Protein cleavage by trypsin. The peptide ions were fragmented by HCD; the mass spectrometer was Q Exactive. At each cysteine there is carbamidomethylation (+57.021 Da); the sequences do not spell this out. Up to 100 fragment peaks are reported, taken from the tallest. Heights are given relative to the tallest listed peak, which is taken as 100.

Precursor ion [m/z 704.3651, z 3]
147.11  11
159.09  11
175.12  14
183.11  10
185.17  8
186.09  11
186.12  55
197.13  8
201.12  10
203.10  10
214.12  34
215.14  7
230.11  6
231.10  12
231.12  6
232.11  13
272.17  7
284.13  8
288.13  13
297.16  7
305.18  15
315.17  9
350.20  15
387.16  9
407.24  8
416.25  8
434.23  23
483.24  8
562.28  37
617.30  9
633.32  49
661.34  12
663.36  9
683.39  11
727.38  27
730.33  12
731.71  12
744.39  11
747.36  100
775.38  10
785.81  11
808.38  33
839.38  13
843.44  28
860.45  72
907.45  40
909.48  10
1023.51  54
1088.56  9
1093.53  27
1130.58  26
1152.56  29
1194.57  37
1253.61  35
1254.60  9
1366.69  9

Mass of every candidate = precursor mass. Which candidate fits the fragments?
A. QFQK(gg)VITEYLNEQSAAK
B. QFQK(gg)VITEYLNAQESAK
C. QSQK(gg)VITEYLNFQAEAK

QFQK(gg)VITEYLNAQESAK, labeled B.

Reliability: 99%
Fragment assignments:
147.11 → y(1)
305.18 → y(3)
434.23 → y(4)
562.28 → y(5)
633.32 → y(6)
747.36 → y(7)
860.45 → y(8)
1023.51 → y(9)
1152.56 → y(10)
1253.61 → y(11)
1366.69 → y(12)
1088.56 → b(8)
201.12 → y(2)-NH3
730.33 → y(7)-NH3
909.48 → y(15)-H2O 2+
387.16 → b(3)-NH3
727.38 → b(5)-H2O
186.09 → int(NA)
197.13 → int(IT-H2O)
203.10 → int(TE-CO)
215.14 → int(IT)
231.10 → int(TE)